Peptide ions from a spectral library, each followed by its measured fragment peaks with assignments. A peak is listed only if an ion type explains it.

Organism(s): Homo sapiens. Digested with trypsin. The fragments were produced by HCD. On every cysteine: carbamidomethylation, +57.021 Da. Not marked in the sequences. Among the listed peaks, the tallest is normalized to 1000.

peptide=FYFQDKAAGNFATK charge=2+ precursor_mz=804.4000
120.081 | 1000 Imm-F;
129.103 | 608 y1-H2O;
130.087 | 159 y1-NH3;
136.076 | 569 Imm-Y;
147.113 | 566 y1;
248.161 | 765 y2;
276.134 | 108 FQ internal;
283.144 | 811 a2;
311.139 | 777 b2;
319.198 | 110 y3;
391.163 | 176 FQD internal;
567.285 | 96 y11-NH3^2+;
637.331 | 134 y6;
649.332 | 681 y12^2+;
708.369 | 453 y7;
730.860 | 130 y13^2+;
779.407 | 570 y8;
795.884 | 105 precursor-NH3^2+;
796.386 | 130 precursor-NH3^2+ 13C;
907.501 | 388 y9;
1022.524 | 374 y10;
1297.646 | 168 y12
Est. probability: 99%

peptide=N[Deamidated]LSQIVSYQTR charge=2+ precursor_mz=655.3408
136.075 | 55 Imm-Y;
175.119 | 71 y1;
201.123 | 442 a2;
216.097 | 242 SQ internal;
229.118 | 324 b2;
276.166 | 61 y2;
298.138 | 59 b3-H2O;
316.150 | 83 b3;
329.180 | 85 LSQ internal;
404.223 | 65 y3;
426.197 | 151 b4-H2O;
444.207 | 136 b4;
488.764 | 64 y8-H2O^2+;
557.291 | 100 b5;
567.285 | 121 y4;
753.386 | 1000 y6;
866.470 | 477 y7;
994.528 | 100 y8;
1081.565 | 159 y9
Est. probability: 99%